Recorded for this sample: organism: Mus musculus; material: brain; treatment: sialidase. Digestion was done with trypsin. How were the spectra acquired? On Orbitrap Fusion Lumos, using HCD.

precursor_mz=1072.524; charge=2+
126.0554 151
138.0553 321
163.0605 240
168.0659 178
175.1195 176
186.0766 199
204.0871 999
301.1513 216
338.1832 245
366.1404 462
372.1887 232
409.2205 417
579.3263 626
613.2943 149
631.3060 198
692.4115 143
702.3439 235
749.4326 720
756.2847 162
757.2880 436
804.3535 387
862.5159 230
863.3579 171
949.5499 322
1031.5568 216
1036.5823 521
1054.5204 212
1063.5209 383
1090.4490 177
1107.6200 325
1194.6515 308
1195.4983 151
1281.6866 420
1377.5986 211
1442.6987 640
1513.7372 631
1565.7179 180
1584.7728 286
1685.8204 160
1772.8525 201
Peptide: no peptide assigned
Observed mass: 2143.033 Da